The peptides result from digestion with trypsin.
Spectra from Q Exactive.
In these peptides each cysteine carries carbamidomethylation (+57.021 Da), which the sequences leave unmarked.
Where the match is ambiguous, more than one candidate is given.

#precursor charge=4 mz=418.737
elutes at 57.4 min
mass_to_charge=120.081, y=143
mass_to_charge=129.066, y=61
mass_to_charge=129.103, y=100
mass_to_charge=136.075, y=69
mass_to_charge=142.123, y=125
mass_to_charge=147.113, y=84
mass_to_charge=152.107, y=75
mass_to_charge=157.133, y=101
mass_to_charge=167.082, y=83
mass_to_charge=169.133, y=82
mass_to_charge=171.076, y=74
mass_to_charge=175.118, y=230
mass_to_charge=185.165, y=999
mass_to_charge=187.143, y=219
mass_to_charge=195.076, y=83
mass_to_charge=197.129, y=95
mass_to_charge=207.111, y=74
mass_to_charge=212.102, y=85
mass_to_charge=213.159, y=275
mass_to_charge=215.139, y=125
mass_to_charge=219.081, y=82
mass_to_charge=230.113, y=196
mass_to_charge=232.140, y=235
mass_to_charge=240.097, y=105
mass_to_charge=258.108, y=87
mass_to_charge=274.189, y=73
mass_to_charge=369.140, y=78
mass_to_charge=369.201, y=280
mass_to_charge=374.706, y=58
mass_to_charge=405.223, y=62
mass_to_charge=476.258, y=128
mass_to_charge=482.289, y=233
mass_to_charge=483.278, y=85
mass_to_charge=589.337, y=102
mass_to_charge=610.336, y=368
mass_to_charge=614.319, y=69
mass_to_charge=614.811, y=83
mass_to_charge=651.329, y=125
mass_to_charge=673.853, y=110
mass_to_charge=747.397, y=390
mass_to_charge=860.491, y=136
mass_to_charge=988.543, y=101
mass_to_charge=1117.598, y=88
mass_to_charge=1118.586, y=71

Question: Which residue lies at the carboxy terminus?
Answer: R, arginine.

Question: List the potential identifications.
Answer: LVLTQEQLHQLHGR - 0.99

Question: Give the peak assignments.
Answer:
- 175.12: y1
- 232.14: y2
- 369.20: y3
- 482.29: y4
- 610.34: y5
- 747.40: y6
- 860.49: y7
- 988.54: y8
- 1117.60: y9
- 673.85: y11++
- 213.16: b2
- 614.32: y10-H2O++
- 614.81: y10-NH3++
- 185.17: a2
- 187.14: internal LT-CO
- 197.13: internal LT-H2O
- 212.10: internal TQ-H2O
- 215.14: internal LT
- 230.11: internal TQ
- 240.10: internal QE-H2O
- 258.11: internal QE

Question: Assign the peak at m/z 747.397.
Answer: The m/z 747.397 peak is y6, meaning the last 6 residues (HQLHGR), charge 1+.

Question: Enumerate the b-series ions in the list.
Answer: b2.

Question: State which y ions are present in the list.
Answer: y1, y2, y3, y4, y5, y6, y7, y8, y9 and y11.

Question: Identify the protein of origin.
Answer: Dynactin subunit 1 (Dctn1, P28023), residues 1264 to 1277; the same sequence is also encoded elsewhere (other genes: 1).